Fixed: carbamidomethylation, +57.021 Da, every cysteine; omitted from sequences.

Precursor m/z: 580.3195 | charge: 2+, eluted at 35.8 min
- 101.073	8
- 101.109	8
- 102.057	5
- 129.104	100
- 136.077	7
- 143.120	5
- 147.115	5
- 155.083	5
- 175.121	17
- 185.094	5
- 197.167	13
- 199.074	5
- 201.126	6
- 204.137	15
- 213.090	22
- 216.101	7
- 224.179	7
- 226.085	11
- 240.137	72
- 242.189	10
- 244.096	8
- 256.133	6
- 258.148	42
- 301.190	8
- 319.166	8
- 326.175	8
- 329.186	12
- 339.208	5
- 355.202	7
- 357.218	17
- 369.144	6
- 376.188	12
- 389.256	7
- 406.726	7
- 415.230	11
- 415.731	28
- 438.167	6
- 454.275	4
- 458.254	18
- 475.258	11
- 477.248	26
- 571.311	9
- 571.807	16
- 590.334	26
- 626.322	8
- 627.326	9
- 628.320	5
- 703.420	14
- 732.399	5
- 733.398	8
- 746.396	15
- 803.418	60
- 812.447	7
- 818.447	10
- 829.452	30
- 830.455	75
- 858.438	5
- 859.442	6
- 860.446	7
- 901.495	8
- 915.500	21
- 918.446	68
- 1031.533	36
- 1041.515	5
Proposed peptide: KLDGPMEITR
Reliability: 99%
PTMs: none; Chemical formula: C49H86N14O16S; Monoisotopic mass: 1158.6067 Da; Bond coverage: 6 of 9; Source protein: asparagine synthase (glutamine-hydrolyzing) (asnB, A0AAW8RFJ6); Position in protein: 213-222; Protein's organism: Carnobacterium divergens; Precursor neutral mass: 1158.624 Da; Residues the ladder does not order: P5-E7, I8-T9
Marked peaks:
- 101.073	8 none
- 101.109	8 a1
- 102.057	5 imm. E
- 129.104	100 none
- 136.077	7 none
- 143.120	5 none
- 147.115	5 none
- 155.083	5 none
- 175.121	17 y1
- 185.094	5 none
- 197.167	13 none
- 199.074	5 none
- 201.126	6 none
- 204.137	15 none
- 213.090	22 none
- 216.101	7 none
- 224.179	7 b2-18
- 226.085	11 none
- 240.137	72 none
- 242.189	10 b2
- 244.096	8 none
- 256.133	6 none
- 258.148	42 none
- 301.190	8 none
- 319.166	8 none
- 326.175	8 none
- 329.186	12 none
- 339.208	5 b3-18
- 355.202	7 none
- 357.218	17 b3
- 369.144	6 none
- 376.188	12 none
- 389.256	7 y3
- 406.726	7 none
- 415.230	11 none
- 415.731	28 none
- 438.167	6 none
- 454.275	4 none
- 458.254	18 none
- 475.258	11 none
- 477.248	26 none
- 571.311	9 prec-18(2+)
- 571.807	16 prec-17(2+)
- 590.334	26 none
- 626.322	8 none
- 627.326	9 none
- 628.320	5 none
- 703.420	14 none
- 732.399	5 none
- 733.398	8 none
- 746.396	15 y6
- 803.418	60 y7
- 812.447	7 none
- 818.447	10 none
- 829.452	30 none
- 830.455	75 none
- 858.438	5 none
- 859.442	6 none
- 860.446	7 none
- 901.495	8 none
- 915.500	21 none
- 918.446	68 y8
- 1031.533	36 y9
- 1041.515	5 none
Probable second peptide in the scan: GSLAPGTVVGDGK [z=2] - y1 147.115, y2 204.137, b3 258.148, y3 319.166, b4 329.186, y4 376.188, y5 475.258, y8 732.399, y9 829.452

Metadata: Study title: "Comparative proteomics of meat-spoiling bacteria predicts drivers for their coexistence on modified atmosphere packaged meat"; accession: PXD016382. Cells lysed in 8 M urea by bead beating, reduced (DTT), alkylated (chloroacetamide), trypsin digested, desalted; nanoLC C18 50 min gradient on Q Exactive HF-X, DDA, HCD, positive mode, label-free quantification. Enzyme used for proteolysis: trypsin. Acquisition: HCD on Q Exactive HF-X.